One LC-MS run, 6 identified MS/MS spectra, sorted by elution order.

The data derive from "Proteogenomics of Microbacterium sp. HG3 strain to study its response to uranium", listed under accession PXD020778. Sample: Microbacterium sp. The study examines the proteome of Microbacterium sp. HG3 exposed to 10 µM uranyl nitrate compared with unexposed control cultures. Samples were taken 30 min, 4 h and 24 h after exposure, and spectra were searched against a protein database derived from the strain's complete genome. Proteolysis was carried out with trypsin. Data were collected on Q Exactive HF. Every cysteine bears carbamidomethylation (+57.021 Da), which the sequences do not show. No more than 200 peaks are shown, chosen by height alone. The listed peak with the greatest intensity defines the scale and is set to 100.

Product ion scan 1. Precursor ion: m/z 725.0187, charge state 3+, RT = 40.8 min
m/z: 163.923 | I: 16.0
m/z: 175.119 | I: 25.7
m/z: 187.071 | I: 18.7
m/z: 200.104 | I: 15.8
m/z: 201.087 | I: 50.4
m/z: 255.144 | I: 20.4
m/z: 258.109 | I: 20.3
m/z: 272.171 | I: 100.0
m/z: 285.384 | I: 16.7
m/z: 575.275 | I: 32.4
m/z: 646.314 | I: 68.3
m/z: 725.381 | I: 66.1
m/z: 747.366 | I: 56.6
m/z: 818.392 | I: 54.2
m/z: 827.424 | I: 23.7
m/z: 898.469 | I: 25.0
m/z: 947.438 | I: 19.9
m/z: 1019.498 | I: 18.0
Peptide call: LERDIAEAEQAEATASSEPR
Match confidence: 0.90
Lower-ranked matches: none
Precursor neutral mass: 2172.034 Da
Assignments: [(272.17, "y2"), (646.31, "y6"), (747.37, "y7"), (818.39, "y8"), (201.09, "internal AE"), (575.28, "y5"), (175.12, "y1"), (898.47, "b8"), (827.42, "b7"), (255.14, "y2-NH3"), (258.11, "internal EQ"), (947.44, "y9"), (200.10, "internal QA")]

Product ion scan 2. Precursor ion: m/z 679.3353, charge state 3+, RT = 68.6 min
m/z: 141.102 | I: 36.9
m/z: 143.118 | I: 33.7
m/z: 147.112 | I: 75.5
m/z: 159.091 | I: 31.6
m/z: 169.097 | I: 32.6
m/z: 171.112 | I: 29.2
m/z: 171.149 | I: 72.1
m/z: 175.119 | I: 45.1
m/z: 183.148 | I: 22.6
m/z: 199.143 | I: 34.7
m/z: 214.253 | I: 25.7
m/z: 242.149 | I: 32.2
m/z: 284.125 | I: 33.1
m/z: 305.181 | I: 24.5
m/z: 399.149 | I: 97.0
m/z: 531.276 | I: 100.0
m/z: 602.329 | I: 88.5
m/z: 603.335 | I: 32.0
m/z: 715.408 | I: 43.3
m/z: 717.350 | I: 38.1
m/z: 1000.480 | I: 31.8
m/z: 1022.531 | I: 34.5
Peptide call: VVGATPLPADDPADWPEGTK
Match confidence: 0.90
Lower-ranked matches: none
Precursor neutral mass: 2034.984 Da
Assignments: [(531.28, "y5"), (399.15, "internal PADD"), (147.11, "y1"), (171.15, "a2"), (717.35, "y6"), (141.10, "internal PA-CO"), (199.14, "b2"), (284.13, "internal PAD"), (169.10, "internal PA"), (1000.48, "y9"), (159.09, "imm W"), (305.18, "y3")]

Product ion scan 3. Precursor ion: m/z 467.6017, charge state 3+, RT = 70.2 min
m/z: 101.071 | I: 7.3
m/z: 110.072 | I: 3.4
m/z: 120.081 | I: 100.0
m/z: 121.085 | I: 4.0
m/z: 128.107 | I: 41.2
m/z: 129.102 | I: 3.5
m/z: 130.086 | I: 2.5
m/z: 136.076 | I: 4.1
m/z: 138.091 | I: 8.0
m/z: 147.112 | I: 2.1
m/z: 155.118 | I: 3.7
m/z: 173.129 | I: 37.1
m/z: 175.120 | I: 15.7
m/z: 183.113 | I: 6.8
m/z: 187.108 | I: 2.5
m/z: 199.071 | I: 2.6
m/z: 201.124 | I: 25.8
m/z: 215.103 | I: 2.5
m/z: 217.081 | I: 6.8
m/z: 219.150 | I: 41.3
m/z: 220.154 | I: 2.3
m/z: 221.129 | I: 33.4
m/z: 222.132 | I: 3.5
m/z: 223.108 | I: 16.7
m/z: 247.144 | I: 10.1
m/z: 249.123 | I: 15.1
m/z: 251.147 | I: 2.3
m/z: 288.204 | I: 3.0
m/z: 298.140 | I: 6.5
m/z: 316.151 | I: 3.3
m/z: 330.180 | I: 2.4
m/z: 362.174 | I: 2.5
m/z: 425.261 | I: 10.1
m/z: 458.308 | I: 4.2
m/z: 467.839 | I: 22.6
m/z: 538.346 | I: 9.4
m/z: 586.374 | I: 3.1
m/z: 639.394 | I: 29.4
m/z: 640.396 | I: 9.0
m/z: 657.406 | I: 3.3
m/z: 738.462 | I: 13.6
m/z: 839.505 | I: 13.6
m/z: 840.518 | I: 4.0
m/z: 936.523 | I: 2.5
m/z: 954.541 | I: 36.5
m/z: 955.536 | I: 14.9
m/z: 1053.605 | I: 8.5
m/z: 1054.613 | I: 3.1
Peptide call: VTFVDTVTLHLR
Match confidence: 0.99
Lower-ranked matches: none
Precursor neutral mass: 1399.783 Da
Assignments: [(120.08, "imm F"), (219.15, "internal FV-CO"), (173.13, "a2"), (954.54, "y8"), (221.13, "internal TF-CO"), (639.39, "y5"), (201.12, "b2"), (175.12, "y1"), (249.12, "internal TF"), (955.54, "y8 13C"), (839.51, "y7"), (738.46, "y6"), (247.14, "internal FV"), (425.26, "y3"), (538.35, "y4"), (640.40, "y5 13C"), (1053.61, "y9"), (217.08, "internal DT"), (183.11, "b2-H2O"), (298.14, "internal VDT-H2O"), (121.09, "imm F 13C"), (222.13, "internal TF-CO 13C"), (110.07, "imm H"), (316.15, "internal VDT"), (1054.61, "y9 13C"), (288.20, "y2"), (199.07, "internal DT-H2O"), (362.17, "internal FVD"), (936.52, "y8-H2O"), (215.10, "internal VD"), (187.11, "internal VD-CO"), (330.18, "b3-H2O"), (220.15, "internal FV-CO 13C")]

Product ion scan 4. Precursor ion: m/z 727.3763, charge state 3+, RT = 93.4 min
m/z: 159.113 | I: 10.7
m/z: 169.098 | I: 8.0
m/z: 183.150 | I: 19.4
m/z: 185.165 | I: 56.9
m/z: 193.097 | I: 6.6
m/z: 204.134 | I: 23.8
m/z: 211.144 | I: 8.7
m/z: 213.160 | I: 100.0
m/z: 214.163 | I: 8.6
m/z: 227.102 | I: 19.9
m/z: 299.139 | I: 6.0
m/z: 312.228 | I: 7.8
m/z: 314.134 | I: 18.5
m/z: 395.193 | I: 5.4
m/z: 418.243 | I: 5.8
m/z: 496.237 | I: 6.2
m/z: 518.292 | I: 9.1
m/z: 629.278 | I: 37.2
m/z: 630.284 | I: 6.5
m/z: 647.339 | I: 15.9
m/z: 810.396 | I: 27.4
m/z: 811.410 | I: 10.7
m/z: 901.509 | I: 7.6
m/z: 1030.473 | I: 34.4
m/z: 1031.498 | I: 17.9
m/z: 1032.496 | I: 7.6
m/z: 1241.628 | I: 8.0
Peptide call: IVVPESVTDPLGYYETNVGK
Match confidence: 0.90
Lower-ranked matches: none
Precursor neutral mass: 2179.107 Da
Assignments: [(213.16, "b2"), (185.17, "a2"), (629.28, "internal PESVTD"), (1030.47, "y9"), (810.40, "y7"), (204.13, "y2"), (227.10, "internal PE"), (183.15, "internal PL-CO"), (314.13, "internal PES"), (647.34, "y6"), (518.29, "y5"), (211.14, "internal PL"), (214.16, "b2 13C"), (312.23, "b3"), (630.28, "internal PESVTD 13C")]

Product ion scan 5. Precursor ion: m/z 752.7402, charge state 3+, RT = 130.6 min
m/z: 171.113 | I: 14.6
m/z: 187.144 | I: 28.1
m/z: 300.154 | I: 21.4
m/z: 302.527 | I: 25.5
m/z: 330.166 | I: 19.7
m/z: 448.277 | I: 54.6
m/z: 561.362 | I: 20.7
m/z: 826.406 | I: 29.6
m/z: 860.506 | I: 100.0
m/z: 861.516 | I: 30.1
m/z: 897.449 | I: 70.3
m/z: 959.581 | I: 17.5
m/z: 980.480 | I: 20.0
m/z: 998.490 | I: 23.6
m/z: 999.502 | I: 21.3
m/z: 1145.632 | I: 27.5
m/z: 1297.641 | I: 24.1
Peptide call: SDIRPDAAATLDAVAEVLSTLK
Match confidence: 0.90
Lower-ranked matches: none
Precursor neutral mass: 2255.199 Da
Assignments: [(860.51, "y8"), (897.45, "b9"), (448.28, "y4"), (861.52, "y8 13C"), (826.41, "b8"), (1145.63, "y11"), (1297.64, "b13"), (998.49, "b10"), (300.15, "internal LDA"), (999.50, "b10 13C"), (561.36, "y5"), (980.48, "b10-H2O"), (330.17, "internal TLD"), (959.58, "y9"), (171.11, "internal AV")]

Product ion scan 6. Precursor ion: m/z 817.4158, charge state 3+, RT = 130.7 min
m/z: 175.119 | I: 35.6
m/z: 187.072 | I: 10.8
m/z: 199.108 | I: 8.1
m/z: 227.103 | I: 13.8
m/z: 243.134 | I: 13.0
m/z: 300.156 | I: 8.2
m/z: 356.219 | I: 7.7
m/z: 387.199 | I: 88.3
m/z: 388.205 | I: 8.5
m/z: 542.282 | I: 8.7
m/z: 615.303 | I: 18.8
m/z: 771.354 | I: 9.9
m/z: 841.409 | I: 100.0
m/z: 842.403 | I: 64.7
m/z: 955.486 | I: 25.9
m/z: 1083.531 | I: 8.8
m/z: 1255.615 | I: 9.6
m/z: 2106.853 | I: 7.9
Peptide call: LDQGDLELALGELEIPELDPDR
Match confidence: 0.90
Lower-ranked matches: none
Precursor neutral mass: 2449.226 Da
Assignments: [(841.41, "y7"), (387.20, "y3"), (175.12, "y1"), (615.30, "y5"), (227.10, "internal PE"), (243.13, "internal LE"), (187.07, "internal GE"), (771.35, "b7"), (1083.53, "y9"), (388.21, "y3 13C"), (300.16, "internal LGE"), (199.11, "internal PE-CO"), (356.22, "internal LEL")]